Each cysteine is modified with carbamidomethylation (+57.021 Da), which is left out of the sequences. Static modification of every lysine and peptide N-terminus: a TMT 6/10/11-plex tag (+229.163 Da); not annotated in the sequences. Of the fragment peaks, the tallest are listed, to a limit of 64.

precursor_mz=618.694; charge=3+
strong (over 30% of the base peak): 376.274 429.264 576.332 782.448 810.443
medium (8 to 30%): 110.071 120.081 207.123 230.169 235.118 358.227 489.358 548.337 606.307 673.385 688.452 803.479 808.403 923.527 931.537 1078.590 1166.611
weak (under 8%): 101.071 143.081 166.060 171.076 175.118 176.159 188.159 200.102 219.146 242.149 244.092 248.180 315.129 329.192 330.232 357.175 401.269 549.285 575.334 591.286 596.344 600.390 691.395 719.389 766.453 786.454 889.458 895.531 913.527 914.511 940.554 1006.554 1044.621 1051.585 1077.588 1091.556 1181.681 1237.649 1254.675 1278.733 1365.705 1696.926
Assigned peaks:
376.274 → y1 +K
489.358 → y2 +I
688.452 → y4 +AQ
803.479 → y5 +D
931.537 → y6 +Q
1044.621 → y7 +L
1181.681 → y8 +H
1278.733 → y9 +P
358.227 → b1 +Q
429.264 → b2 +A
576.332 → b3 +F
673.385 → b4 +P
810.443 → b5 +H
923.527 → b6 +L
1051.585 → b7 +Q
1166.611 → b8 +D
1237.649 → b9 +A
1365.705 → b10 +Q
600.390 → y3-NH3
786.454 → y5-NH3
913.527 → y6-H2O
914.511 → y6-NH3
330.232 → a1
401.269 → a2
548.337 → a3
782.448 → a5
895.531 → a6
200.102 → internal AQ
207.123 → internal PH-CO
235.118 → internal PH
242.149 → internal LQ
244.092 → internal QD
315.129 → internal QDA
357.175 → internal LQD
591.286 → internal PHLQD
101.071 → Imm-Q
110.071 → Imm-H
120.081 → Imm-F
230.169 → whole tag
Proposed peptide: QAFPHLQDAQIK
Certainty: 0.99
Modified residues: only the fixed ones | Formula: C79[13C]8H138N20[15N]2O22 | Calculated mass: 1853.0565 Da | Bonds covered: 11 of 11 | From protein: Exportin-1 (NEMVEDRAFT_v1g182854, A7RWU3) | Protein positions: 989-1000 | Species: Nematostella vectensis | Residues the ladder does not order: none

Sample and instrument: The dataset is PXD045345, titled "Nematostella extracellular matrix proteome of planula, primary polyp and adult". The sample is from Nematostella vectensis. The enzyme used for digestion was trypsin. Mass spectrometer: Q Exactive.